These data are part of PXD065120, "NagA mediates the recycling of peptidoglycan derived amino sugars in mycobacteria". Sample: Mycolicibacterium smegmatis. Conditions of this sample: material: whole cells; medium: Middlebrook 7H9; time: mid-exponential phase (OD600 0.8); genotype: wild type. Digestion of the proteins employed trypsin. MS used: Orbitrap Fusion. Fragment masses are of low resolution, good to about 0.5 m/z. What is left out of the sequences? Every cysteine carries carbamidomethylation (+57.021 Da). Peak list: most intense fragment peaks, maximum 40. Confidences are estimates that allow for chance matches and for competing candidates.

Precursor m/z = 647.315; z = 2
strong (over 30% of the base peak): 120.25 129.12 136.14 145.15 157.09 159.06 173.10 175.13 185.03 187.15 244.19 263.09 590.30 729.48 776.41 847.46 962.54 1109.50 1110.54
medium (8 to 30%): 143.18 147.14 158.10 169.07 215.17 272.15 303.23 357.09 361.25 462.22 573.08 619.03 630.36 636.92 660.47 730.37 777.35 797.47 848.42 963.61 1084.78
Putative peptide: AIFDAWQTGER (confidence 99%)
Calculated monoisotopic mass: 1292.6149 Da
Intensity explained: 44%
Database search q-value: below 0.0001
Measured neutral mass: 1292.615 Da
Order not fixed by the main ion series: A1-I2, G9-E10
Marked peaks: 157.09 -> a2+ or y1-H2O+ | 185.03 -> b2+ | 159.06 -> imm. W | 175.13 -> y1+ | 120.25 -> imm. F | 1109.50 -> y9+ | 962.54 -> y8+ | 1110.54 -> y9+ 13C | 776.41 -> y6+ | 847.46 -> y7+ | 590.30 -> y5+ | 462.22 -> y4+ | 361.25 -> y3+ | 848.42 -> y7+ 13C | 963.61 -> y8+ 13C